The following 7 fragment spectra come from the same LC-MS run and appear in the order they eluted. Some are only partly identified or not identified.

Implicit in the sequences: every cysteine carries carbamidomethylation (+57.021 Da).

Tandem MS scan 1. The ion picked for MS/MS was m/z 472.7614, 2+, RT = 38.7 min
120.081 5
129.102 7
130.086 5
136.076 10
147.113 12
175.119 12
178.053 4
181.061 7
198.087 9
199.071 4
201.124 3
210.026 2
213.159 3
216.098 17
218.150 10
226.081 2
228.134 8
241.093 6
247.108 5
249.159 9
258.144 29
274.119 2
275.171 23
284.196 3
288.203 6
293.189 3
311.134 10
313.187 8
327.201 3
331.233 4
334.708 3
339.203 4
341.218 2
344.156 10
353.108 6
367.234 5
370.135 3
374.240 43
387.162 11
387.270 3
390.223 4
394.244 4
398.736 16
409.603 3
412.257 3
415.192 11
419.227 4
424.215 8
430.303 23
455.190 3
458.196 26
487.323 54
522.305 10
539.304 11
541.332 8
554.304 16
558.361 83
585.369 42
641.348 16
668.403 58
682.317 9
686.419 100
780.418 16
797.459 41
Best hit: [+43.0058]-SQQALVQK
Reliability: probable, 90%
What each peak is: 147.113 is y1+; 275.171 is y2+; 374.240 is y3+; 487.323 is y4+; 558.361 is y5+; 686.419 is y6+; 387.162 is b3+; 458.196 is b4+; 129.102 is y1-H2O+; 130.086 is y1-NH3+; 258.144 is y2-NH3+; 541.332 is y5-NH3+; 797.459 is y7-NH3+; 241.093 is b2-H2O+; 370.135 is b3-NH3+; 213.159 is int. LV; 228.134 is int. VQ; 284.196 is int. ALV; 313.187 is int. QAL; 341.218 is int. LVQ; 412.257 is int. QALV

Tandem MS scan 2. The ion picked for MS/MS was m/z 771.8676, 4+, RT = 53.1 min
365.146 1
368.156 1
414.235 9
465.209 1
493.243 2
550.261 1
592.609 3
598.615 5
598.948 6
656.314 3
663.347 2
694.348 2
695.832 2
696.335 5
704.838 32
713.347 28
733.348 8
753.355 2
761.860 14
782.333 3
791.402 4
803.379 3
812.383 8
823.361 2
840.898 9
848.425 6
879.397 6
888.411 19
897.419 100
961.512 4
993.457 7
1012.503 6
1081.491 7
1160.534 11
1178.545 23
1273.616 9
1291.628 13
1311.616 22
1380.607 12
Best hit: GDTGPP[+15.9949]GPQGLQGLP[+15.9949]GTGGPP[+15.9949]GENGKP[+15.9949]GEP[+15.9949]GPK
Reliability: unlikely, 30%
What each peak is: 414.235 is y4+; 713.347 is y7+; 1012.503 is y10+; 1311.616 is y13+; 656.314 is y13++; 704.838 is y14++; 733.348 is y15++; 761.860 is y16++; 812.383 is y17++; 840.898 is y18++; 897.419 is y19++; 598.615 is y19+++; 823.361 is b9+; 993.457 is b11+; 1178.545 is b13+; 1291.628 is b14+; 695.832 is y14-H2O++; 803.379 is y17-H2O++; 888.411 is y19-H2O++; 1160.534 is b13-H2O+; 1273.616 is b14-H2O+; 493.243 is int. PP[+15.9949]GPQ; 550.261 is int. PP[+15.9949]GPQG; 598.948 is y19+++ isotope

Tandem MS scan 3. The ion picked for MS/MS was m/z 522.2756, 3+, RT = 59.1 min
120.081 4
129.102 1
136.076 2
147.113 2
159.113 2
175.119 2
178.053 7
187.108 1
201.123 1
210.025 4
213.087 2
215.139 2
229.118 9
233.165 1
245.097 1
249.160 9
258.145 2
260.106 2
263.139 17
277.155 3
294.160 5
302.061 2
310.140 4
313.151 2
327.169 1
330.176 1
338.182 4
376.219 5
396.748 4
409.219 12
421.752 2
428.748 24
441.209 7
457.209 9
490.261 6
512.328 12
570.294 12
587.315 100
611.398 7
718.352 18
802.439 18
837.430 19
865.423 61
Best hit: LSHAPPDFLPNTQK
Reliability: confident, 99%
What each peak is: 147.113 is y1+; 376.219 is y3+; 490.261 is y4+; 587.315 is y5+; 294.160 is y5++; 201.123 is b2+; 338.182 is b3+; 409.219 is b4+; 718.352 is b7+; 865.423 is b8+; 129.102 is y1-H2O+; 258.145 is y2-NH3+; 837.430 is a8+; 213.087 is int. PD; 310.140 is int. PPD; 313.151 is int. PNT; 441.209 is int. PNTQ; 457.209 is int. PPDF; 570.294 is int. PPDFL; 120.081 is Imm-F

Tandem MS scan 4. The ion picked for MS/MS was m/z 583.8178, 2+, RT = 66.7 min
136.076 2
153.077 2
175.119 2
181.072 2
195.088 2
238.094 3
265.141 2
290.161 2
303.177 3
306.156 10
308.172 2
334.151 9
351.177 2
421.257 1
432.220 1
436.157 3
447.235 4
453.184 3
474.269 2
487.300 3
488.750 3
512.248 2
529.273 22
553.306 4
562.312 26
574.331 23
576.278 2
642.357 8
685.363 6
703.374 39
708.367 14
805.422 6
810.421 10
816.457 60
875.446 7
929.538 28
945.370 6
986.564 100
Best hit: [+43.0058]-HGLLESAVAAR
Reliability: probable, 90%
What each peak is: 175.119 is y1+; 487.300 is y5+; 574.331 is y6+; 703.374 is y7+; 816.457 is y8+; 929.538 is y9+; 986.564 is y10+; 181.072 is b1+; 238.094 is b2+; 351.177 is b3+; 685.363 is y7-H2O+; 153.077 is a1+

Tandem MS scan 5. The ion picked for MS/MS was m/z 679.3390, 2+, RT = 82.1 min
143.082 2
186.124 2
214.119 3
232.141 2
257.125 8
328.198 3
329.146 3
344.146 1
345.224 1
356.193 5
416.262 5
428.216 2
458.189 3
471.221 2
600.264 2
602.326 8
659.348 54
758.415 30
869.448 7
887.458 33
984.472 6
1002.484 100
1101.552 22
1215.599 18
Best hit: [+43.0058]-VNVDEVGGEALGR
Reliability: probable, 90%
What each peak is: 232.141 is y2+; 345.224 is y3+; 416.262 is y4+; 602.326 is y6+; 659.348 is y7+; 758.415 is y8+; 887.458 is y9+; 1002.484 is y10+; 1101.552 is y11+; 1215.599 is y12+; 143.082 is b1+; 257.125 is b2+; 356.193 is b3+; 471.221 is b4+; 600.264 is b5+; 869.448 is y9-H2O+; 984.472 is y10-H2O+; 328.198 is a3+; 186.124 is int. NV-CO; 214.119 is int. NV; 329.146 is int. NVD; 344.146 is int. VDE; 458.189 is int. NVDE

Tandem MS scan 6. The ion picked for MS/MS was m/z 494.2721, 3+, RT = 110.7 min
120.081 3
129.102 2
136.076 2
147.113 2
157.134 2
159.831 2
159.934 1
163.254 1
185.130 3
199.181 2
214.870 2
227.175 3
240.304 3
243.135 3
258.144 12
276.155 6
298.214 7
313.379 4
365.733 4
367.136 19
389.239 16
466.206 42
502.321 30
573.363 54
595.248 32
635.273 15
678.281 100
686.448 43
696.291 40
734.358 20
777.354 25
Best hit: [+43.0058]-EGHVETVLALLEK
Reliability: probable, 90%
What each peak is: 147.113 is y1+; 276.155 is y2+; 389.239 is y3+; 502.321 is y4+; 573.363 is y5+; 686.448 is y6+; 367.136 is b3+; 466.206 is b4+; 595.248 is b5+; 696.291 is b6+; 129.102 is y1-H2O+; 258.144 is y2-H2O+; 678.281 is b6-H2O+; 777.354 is b7-H2O+; 157.134 is int. LA-CO; 185.130 is int. LA; 199.181 is int. LL-CO; 227.175 is int. LL; 243.135 is int. LE; 298.214 is int. LAL

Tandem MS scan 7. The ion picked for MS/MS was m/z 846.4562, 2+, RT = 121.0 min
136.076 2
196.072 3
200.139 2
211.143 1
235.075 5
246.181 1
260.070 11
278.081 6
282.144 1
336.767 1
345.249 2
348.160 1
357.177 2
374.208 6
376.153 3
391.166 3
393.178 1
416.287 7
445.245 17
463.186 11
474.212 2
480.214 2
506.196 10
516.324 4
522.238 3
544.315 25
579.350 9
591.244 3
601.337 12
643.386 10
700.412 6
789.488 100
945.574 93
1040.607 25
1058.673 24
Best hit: [+43.0058]-SM[+15.9949]LDQLGVPLYAVVK
Reliability: probable, 90%
What each peak is: 246.181 is y2+; 345.249 is y3+; 416.287 is y4+; 579.350 is y5+; 789.488 is y7+; 945.574 is y9+; 1058.673 is y10+; 278.081 is b2+; 391.166 is b3+; 506.196 is b4+; 260.070 is b2-H2O+; 211.143 is int. PL; 357.177 is int. LDQ; 374.208 is int. PLY; 376.153 is int. M[+15.9949]LD; 445.245 is int. PLYA; 544.315 is int. PLYAV; 643.386 is int. PLYAVV; 136.076 is Imm-Y

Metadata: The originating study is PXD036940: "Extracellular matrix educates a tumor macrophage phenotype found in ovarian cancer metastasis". The sample was obtained from Homo sapiens. Conditions of this sample: clinical group: ovarian cancer metastasis; extract: ECM enrichment, urea solubilization, trypsin digest. Digestion: trypsin. Spectrometer: Q Exactive.